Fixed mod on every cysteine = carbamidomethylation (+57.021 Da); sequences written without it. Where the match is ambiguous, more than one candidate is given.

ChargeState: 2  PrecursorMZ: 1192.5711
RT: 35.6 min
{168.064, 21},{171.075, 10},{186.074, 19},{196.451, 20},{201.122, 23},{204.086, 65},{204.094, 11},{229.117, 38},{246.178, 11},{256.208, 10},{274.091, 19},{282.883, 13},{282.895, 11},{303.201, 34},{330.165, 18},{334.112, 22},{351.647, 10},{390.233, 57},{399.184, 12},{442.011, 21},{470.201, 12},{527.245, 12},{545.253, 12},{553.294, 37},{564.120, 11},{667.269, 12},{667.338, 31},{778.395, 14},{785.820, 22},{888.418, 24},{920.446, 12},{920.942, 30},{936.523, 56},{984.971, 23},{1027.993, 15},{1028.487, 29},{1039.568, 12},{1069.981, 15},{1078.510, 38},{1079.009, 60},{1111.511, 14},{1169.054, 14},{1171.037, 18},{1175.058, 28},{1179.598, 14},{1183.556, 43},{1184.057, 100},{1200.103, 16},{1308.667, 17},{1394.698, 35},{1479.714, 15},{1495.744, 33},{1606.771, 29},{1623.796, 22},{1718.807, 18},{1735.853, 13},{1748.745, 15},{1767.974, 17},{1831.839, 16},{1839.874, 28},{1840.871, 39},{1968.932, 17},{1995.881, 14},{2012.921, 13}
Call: VETSGASEQTSQQDRLNYSGVK
How sure: 0.99
Monoisotopic mass: 2383.1252 Da
Precursor mass error: +1.0 ppm
Intensity explained: 57%
Backbone bonds with an ion: 13 of 21
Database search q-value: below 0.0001
Protein: Lysozyme g (LOC115585860, A0A671VMJ6)
Location: 44-65
Organism: Sparus aurata
Order not shown by the fragments: V1-E2, S4-A6, S7-E8, S11-Q12, Q13-D14, R15-L16, V21-K22
Interpreted peaks:
{168.064, 21} (unassigned),{171.075, 10} (unassigned),{186.074, 19} (unassigned),{196.451, 20} (unassigned),{201.122, 23} (a2),{204.086, 65} (unassigned),{204.094, 11} (unassigned),{229.117, 38} (b2),{246.178, 11} (y2),{256.208, 10} (unassigned),{274.091, 19} (unassigned),{282.883, 13} (unassigned),{282.895, 11} (unassigned),{303.201, 34} (y3),{330.165, 18} (b3),{334.112, 22} (unassigned),{351.647, 10} (unassigned),{390.233, 57} (y4),{399.184, 12} (b4-H2O),{442.011, 21} (unassigned),{470.201, 12} (unassigned),{527.245, 12} (b6-H2O),{545.253, 12} (b6),{553.294, 37} (y5),{564.120, 11} (unassigned),{667.269, 12} (unassigned),{667.338, 31} (y6),{778.395, 14} (unassigned),{785.820, 22} (unassigned),{888.418, 24} (unassigned),{920.446, 12} (y16++),{920.942, 30} (unassigned),{936.523, 56} (y8),{984.971, 23} (unassigned),{1027.993, 15} (y19++),{1028.487, 29} (y19++ M+1),{1039.568, 12} (unassigned),{1069.981, 15} (b20++),{1078.510, 38} (y20++),{1079.009, 60} (y20++ M+1),{1111.511, 14} (unassigned),{1169.054, 14} (unassigned),{1171.037, 18} (unassigned),{1175.058, 28} (unassigned),{1179.598, 14} (y10),{1183.556, 43} (p-H2O++),{1184.057, 100} (p-NH3++),{1200.103, 16} (unassigned),{1308.667, 17} (unassigned),{1394.698, 35} (y12),{1479.714, 15} (unassigned),{1495.744, 33} (y13),{1606.771, 29} (y14-NH3),{1623.796, 22} (y14),{1718.807, 18} (unassigned),{1735.853, 13} (unassigned),{1748.745, 15} (unassigned),{1767.974, 17} (unassigned),{1831.839, 16} (b17),{1839.874, 28} (y16),{1840.871, 39} (y16 M+1),{1968.932, 17} (unassigned),{1995.881, 14} (unassigned),{2012.921, 13} (unassigned)

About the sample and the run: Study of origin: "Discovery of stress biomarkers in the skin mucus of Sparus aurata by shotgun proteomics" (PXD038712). The sample under study is from Sparus aurata. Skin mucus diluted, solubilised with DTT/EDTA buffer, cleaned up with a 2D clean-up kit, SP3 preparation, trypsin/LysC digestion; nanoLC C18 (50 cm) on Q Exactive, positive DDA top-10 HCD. Sample conditions: material: skin mucus; treatment: hypoxia. Proteolysis: trypsin. The peptides were measured on Q Exactive.